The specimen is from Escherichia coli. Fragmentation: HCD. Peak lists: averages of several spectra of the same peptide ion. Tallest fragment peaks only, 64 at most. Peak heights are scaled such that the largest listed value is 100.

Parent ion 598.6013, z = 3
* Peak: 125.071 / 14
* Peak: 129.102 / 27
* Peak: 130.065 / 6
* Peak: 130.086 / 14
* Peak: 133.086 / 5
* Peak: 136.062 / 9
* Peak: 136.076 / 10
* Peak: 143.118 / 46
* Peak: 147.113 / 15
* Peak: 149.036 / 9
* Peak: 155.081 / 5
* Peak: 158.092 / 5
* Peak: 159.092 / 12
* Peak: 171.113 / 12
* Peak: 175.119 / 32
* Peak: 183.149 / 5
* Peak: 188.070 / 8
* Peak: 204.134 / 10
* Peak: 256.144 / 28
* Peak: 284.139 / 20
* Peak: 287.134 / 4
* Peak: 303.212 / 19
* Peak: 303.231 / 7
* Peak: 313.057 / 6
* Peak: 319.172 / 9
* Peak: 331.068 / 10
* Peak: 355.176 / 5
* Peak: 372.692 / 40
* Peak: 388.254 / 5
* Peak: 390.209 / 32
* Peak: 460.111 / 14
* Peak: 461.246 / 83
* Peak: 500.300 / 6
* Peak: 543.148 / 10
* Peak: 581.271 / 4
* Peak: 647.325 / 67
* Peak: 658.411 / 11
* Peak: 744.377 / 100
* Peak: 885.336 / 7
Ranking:
  GISY[Phospho]ETATFPWAASGR	very low
  GIS[Phospho]YETATFPWAASGR	very low
  GISYET[Phospho]ATFPWAASGR	very low
  GISYETAT[Phospho]FPWAASGR	very low
The doubt is over which residue is modified.
Peak assignments, assuming the first:
175.12 y1
319.17 y3
390.21 y4
461.25 y5
647.33 y6
744.38 y7
372.69 y7(2+)
171.11 b2
158.09 y1-NH3
885.34 b8-H2O
143.12 a2
256.14 internal PW-CO
284.14 internal PW
287.13 internal AASG
313.06 internal SY[Phospho]-H2O
331.07 internal SY[Phospho]
355.18 internal PWA
460.11 internal SY[Phospho]E
136.08 immonium Y
159.09 immonium W